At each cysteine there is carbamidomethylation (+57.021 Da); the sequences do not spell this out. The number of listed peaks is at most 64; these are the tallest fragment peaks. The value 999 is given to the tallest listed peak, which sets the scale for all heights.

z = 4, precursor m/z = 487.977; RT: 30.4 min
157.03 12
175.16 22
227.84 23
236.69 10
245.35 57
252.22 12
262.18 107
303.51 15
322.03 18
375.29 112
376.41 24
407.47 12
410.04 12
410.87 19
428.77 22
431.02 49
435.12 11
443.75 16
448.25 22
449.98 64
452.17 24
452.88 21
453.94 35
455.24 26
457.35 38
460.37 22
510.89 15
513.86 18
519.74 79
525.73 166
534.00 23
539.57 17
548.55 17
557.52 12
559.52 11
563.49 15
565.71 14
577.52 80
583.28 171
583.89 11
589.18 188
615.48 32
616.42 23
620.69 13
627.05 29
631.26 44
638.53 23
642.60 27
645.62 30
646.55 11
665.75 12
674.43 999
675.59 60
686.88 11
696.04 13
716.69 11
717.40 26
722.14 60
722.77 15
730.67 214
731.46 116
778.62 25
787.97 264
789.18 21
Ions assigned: y1 +R = 175.16, y2 +S = 262.18, y3 +L = 375.29, y15+++ = 589.18, b8++ = 457.35, b12++ = 674.43, b13++ +L = 730.67, b14++ +N = 787.97, b14+++ = 525.73, y15-H2O+++ or y15-NH3+++ = 583.28, y3 isotope = 376.41
Sequences that fit:
- AIMHHEGHM[Oxidation]DDGLNLSR (prob. 70%)
- AIM[Oxidation]HHEGHMDDGLNLSR (prob. 30%)

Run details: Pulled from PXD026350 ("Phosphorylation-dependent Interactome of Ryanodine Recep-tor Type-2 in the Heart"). Taxonomy: Mus musculus. The sample: material: heart ventricle lysate. The proteins were cleaved with trypsin. Spectra from LTQ Orbitrap Discovery, fragmentation method CID. Expect fragment mass errors of up to 0.5 m/z.